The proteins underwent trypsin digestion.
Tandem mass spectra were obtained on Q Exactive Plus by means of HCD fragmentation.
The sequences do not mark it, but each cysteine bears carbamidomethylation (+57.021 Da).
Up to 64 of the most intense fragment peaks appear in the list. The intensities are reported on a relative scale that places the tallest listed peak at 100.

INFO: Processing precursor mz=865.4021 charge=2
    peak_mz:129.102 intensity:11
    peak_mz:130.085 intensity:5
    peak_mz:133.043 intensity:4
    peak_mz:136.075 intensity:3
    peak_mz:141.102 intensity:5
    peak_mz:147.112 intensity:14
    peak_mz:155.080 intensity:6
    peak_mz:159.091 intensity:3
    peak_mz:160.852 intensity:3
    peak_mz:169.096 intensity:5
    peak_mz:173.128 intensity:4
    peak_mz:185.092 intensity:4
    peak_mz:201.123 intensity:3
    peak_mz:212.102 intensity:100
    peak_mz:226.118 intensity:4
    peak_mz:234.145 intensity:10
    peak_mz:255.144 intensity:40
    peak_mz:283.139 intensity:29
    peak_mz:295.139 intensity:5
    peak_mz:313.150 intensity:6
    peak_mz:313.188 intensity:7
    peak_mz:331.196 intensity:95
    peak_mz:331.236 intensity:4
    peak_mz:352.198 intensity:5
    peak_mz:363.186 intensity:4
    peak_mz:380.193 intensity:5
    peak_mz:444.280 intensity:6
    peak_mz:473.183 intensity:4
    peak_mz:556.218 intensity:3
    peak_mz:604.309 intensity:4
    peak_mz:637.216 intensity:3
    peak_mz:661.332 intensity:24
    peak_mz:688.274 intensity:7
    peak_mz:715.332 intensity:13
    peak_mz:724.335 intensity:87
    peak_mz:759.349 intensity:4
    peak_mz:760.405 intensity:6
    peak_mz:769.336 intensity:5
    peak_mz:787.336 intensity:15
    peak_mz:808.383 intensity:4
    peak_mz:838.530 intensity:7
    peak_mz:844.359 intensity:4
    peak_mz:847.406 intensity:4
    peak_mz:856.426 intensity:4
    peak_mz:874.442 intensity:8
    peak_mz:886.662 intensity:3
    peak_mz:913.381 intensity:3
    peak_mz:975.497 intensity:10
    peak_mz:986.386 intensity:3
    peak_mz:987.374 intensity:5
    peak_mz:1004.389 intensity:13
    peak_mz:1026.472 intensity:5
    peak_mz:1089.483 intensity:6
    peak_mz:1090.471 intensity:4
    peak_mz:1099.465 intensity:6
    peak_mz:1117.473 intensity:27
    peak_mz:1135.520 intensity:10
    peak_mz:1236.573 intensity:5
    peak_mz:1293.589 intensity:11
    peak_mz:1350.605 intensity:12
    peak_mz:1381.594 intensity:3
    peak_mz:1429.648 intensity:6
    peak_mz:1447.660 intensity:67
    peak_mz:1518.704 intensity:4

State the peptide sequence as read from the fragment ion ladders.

The precursor has m/z 865.4021 and charge 2+, which gives a neutral mass of 1728.790 Da.

y ions in order from the C-terminus, measured from water plus a proton (19.018):
y1 147.112: +128.094 = K
y2 234.145: +87.033 = S
y3 331.196: +97.051 = P
y4 444.280: +113.084 = L/I
y5 604.309: +160.029 = C(+57.02)
y6 661.332: +57.023 = G
y7 760.405: +99.073 = V
y8 874.442: +114.037 = N
y9 975.497: +101.055 = T
y10 1135.520: +160.023 = C(+57.02)
y11 1236.573: +101.053 = T
y12 1293.589: +57.016 = G
y13 1350.605: +57.016 = G
y14 1447.660: +97.055 = P
y15 1518.704: +71.044 = A
The whole peptide (MH+) lies 211.09 above the last y ion, matching possibly N + P (order not shown)

Series: b; read from: N-terminus; start: a proton (1.007):
b ion 212.102: +211.095 = possibly N + P (order not shown)
b ion 283.139: +71.037 = A
b ion 380.193: +97.054 = P

Together the steps give (211.095 Da)APGGTCTNVGCLPSK, with each open stretch written as its mass. L stands for leucine or isoleucine, which have the same mass.

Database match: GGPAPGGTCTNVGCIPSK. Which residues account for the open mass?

The gap of 211.095 is GGP, calculated 211.096.
Total: 1728.792 Da calculated, 1728.790 Da from the precursor.

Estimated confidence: 99%
Annotated peaks:
  129.102 y_1-H2O
  130.085 y_1-NH3
  133.043 imm C(cam)
  141.102 int. PA-CO
  147.112 y_1
  155.080 int. GP
  169.096 int. PA
  185.092 int. PS
  212.102 b_3
  226.118 int. GPA
  234.145 y_2
  255.144 a_4
  283.139 b_4
  313.150 int. PGGT
  313.188 y_3-H2O
  331.196 y_3
  352.198 a_5
  380.193 b_5
  444.280 y_4
  473.183 int. PGGTC
  604.309 y_5
  661.332 y_6
  715.332 y_14-H2O++
  724.335 y_14++
  760.405 y_7
  808.383 y_16++
  856.426 y_8-H2O
  874.442 y_8
  975.497 y_9
  1135.520 y_10
  1236.573 y_11
  1293.589 y_12
  1350.605 y_13
  1381.594 b_15-H2O
  1429.648 y_14-H2O
  1447.660 y_14
  1518.704 y_15